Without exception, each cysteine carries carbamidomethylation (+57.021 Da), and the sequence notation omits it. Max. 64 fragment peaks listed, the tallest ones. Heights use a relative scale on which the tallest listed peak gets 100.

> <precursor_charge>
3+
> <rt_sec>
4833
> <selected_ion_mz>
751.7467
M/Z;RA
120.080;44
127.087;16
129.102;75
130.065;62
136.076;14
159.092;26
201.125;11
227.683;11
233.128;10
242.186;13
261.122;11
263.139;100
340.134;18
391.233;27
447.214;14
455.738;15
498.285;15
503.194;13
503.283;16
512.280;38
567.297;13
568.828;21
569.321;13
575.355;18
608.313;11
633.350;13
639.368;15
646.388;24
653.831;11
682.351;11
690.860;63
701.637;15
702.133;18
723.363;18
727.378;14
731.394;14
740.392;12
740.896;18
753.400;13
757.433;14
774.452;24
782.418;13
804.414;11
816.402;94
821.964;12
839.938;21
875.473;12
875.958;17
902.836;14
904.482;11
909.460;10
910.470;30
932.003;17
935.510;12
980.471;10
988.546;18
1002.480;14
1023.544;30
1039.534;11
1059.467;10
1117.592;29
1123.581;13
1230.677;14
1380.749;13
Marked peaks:
263.139	y2
391.233	y3
575.355	y5
646.388	y6
774.452	y7
988.546	y9
1117.592	y10
1230.677	y11
782.418	b7
910.470	b8
455.738	b8^2
1023.544	b9
512.280	b9^2
568.828	b10^2
633.350	b11^2
690.860	b12^2
740.392	b13^2
804.414	b14^2
839.938	b15^2
875.473	b16^2
932.003	b17^2
757.433	y7-17
503.283	b9-18^2
682.351	b12-17^2
731.394	b13-18^2
242.186	int(LK)
120.080	immonium F
740.896	b13^2 M+1
Proposed peptides:
1. EKRPEAAQLLEDVQAALKPF (confident, 98%)
Mods: none; Formula: C101H165N27O31; Theoretical neutral mass: 2252.2165 Da; Explained intensity: 50%; From protein: Cysteine--tRNA ligase, cytoplasmic (CARS1, P49589); Residues: 117-136; Species: Homo sapiens; Termini: one end was not made by the enzyme; Residues whose order the peaks leave open: E1-A7, P19-F20

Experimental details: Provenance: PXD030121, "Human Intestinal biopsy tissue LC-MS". The sample was taken from Homo sapiens. Sample conditions: material: colon biopsy tissue; clinical group: severe ulcerative colitis; treatment: none (no infliximab history). Proteolysis was carried out with trypsin. The spectra come from Orbitrap Exploris 480, and fragmentation was by HCD.